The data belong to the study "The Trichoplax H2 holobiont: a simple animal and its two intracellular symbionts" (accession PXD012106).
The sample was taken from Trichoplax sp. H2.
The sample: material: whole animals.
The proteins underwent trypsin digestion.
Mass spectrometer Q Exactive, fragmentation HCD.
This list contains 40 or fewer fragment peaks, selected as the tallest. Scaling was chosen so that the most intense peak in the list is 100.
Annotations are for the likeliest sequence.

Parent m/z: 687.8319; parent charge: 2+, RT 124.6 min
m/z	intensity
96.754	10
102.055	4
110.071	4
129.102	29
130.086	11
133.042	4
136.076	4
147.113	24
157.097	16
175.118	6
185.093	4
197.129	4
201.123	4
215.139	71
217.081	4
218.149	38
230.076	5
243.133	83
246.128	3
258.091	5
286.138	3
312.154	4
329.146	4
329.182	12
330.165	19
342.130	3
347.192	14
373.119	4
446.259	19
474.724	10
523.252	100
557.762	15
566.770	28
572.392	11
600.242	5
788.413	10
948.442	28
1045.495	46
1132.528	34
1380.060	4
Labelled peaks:
y1 147.113
y2 218.149
y3 347.192
y4 446.259
y7 788.413
y8 948.442
y8²⁺ 474.724
y9 1045.495
y9²⁺ 523.252
y10 1132.528
y10²⁺ 566.770
b2 243.133
b3 330.165
y1-H2O 129.102
y1-NH3 130.086
y2-NH3 201.123
y3-H2O 329.182
y10-H2O²⁺ 557.762
b3-H2O 312.154
a2 215.139
internal SP-CO 157.097
internal SP 185.093
internal ES 217.081
internal DN 230.076
internal PC(+57.02) 258.091
internal PC(+57.02)D 373.119
internal PC(+57.02)DNI 600.242
E immonium 102.055
C(cam) immonium 133.042
Rank 1: LESPC(+57.02)DNIVEAK, secure
Mods: carbamidomethylation on C5; Calculated mass: 1373.6497 Da; Precursor error: -0.3 ppm; Intensity explained: 92%; Cleavages seen: 8 of 11; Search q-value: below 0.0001; From protein: N-acetyltransferase domain-containing protein (TRIADDRAFT_61619, B3SBH5); Position in protein: 114-125; Order not fixed by the main ion series: L1-E2, D6-I8